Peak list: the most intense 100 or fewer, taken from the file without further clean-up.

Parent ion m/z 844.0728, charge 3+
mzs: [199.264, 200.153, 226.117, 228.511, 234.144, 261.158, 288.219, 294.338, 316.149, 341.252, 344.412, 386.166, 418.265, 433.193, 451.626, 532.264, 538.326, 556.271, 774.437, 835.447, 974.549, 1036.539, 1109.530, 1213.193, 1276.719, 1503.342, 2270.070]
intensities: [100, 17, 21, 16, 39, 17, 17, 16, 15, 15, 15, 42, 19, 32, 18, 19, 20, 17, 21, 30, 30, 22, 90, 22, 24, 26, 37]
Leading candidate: ADQAIGVYIDDFINC[+57.0215]GSSSVAISK - 0.90
PTMs: carbamidomethylation on C15
Formula: C109H172N28O39S
Monoisotopic mass: 2529.2057 Da
Error: -3.6 ppm
Bonds covered: 6 of 23
Protein match: Putative guanine nucleotide-binding protein beta 1, 4 (G protein beta1, 4) (G4VTR5)
Residues whose order the peaks leave open: A1-A4, I5-G6, V7-I13, N14-C15, G16-V20, A21-I22, S23-K24
Ion assignments:
234.144	y2
386.166	b4
418.265	y4
556.271	b6
835.447	y9
1109.530	y11

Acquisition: The biological material was derived from Schistosoma mansoni. Conditions of this sample: material: esophageal fragment of adult worm; time: adult, 45 days after mouse infection. The protease here was trypsin. Spectra from Q Exactive HF.